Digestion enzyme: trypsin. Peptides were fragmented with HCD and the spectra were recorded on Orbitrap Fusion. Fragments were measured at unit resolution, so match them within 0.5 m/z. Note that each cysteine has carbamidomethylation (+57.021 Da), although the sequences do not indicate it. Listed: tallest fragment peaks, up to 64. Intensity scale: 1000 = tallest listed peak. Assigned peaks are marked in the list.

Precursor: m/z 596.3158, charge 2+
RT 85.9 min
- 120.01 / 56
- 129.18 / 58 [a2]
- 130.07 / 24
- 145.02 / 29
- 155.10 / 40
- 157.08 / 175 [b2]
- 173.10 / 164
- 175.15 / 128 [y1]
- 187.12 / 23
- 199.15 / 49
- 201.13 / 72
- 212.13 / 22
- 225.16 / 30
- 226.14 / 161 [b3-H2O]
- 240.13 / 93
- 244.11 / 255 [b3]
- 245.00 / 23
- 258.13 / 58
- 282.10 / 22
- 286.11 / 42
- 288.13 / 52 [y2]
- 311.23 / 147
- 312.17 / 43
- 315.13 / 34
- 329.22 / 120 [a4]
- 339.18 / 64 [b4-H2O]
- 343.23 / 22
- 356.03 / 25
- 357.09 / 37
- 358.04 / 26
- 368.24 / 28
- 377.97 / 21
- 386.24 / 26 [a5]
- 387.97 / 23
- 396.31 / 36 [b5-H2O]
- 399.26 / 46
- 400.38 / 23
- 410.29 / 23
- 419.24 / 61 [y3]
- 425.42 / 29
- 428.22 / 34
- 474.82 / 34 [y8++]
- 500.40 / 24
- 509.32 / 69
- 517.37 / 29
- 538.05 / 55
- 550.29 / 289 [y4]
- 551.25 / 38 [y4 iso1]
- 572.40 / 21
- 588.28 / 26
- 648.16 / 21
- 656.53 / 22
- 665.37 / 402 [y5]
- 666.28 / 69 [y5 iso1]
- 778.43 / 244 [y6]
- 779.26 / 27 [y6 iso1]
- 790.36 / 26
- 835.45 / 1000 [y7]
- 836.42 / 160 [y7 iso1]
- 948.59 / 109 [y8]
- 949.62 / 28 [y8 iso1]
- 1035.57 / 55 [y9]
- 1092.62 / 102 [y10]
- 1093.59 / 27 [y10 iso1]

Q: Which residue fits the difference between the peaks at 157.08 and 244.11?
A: A difference of 87.03 is observed; it matches serine (S), residue mass 87.03.

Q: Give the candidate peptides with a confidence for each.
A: VGSLGLDMMLR
Assignment confidence: confident
Other contenders: -

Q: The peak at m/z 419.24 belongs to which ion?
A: For m/z 419.24, the assignment is y3: the last 3 residues (MLR), charge 1+.